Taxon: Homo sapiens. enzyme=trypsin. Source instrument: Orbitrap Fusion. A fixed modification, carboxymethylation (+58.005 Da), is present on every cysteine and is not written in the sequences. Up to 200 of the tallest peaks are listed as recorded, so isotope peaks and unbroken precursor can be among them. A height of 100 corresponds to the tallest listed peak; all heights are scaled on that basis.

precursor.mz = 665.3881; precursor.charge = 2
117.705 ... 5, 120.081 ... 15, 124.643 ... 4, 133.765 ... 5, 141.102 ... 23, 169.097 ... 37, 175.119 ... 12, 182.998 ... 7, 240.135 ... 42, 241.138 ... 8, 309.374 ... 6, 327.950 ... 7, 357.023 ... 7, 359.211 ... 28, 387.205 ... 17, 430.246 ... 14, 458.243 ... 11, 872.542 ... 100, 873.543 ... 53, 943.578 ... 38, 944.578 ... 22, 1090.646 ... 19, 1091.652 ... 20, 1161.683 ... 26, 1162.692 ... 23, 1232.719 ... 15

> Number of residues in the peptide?
A total of 12 residues.

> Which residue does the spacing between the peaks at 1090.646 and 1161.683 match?
The observed gap, 71.037, agrees with the residue mass of alanine (A), 71.037.

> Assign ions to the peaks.
mz,ion
175.119,y1
872.542,y7
943.578,y8
1090.646,y9
1161.683,y10
1232.719,y11
169.097,b2
240.135,b3
387.205,b4
458.243,b5
141.102,a2
359.211,a4
430.246,a5
120.081,Imm-F
241.138,b3 M+1
873.543,y7 M+1
944.578,y8 M+1
1091.652,y9 M+1
1162.692,y10 M+1

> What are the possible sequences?
PAAFAPILNFLR (prob. 99%)

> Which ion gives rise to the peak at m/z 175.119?
The signal at m/z 175.119 corresponds to y1, namely the last residue (R), charge 1+.

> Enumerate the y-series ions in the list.
y1, y7, y8, y9, y10 and y11.

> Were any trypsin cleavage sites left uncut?
No missed sites.

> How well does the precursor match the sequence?
Since the calculated m/z is 665.3875, the error works out to +0.9 ppm.